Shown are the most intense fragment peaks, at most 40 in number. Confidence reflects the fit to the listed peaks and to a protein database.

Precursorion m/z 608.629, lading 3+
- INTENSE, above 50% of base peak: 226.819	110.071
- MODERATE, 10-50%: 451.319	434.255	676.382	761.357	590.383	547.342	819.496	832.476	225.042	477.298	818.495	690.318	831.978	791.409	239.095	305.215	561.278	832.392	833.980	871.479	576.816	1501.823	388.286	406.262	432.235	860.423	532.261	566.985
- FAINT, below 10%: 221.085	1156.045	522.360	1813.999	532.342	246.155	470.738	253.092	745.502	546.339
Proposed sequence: [TMTpro]-ELEDSNAAEEWAR (confidence 99%)
Matched intensity: 34%; Backbone bonds with an ion: 10 of 12; Protein match: Isopentenyl-diphosphate delta-isomerase (fni, Q6MMK2); Protein positions: 107-119; Neutral mass: 1822.865 Da
Fragment assignments:
434.255  b1
676.382  b3
761.357  y6
547.342  b2
690.318  y5
791.409  b4
305.215  whole tag
561.278  y4
832.392  y7
406.262  a1
432.235  y3
860.423  b5-18
246.155  y2

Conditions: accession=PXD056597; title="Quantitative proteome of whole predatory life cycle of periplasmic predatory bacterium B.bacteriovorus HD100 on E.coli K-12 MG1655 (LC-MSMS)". This sample is of Bdellovibrio bacteriovorus HD100 origin. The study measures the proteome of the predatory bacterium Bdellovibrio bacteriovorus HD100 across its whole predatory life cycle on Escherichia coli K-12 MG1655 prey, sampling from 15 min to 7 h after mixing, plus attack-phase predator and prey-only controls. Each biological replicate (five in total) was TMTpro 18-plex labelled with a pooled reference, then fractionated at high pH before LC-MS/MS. Recorded for this sample: strain: HD100 and K-12 MG1655; material: cell pellet; genotype: wild type; medium: Ca/HEPES buffer. Proteolytic enzyme: trypsin. Instrument of acquisition: Orbitrap Fusion Lumos.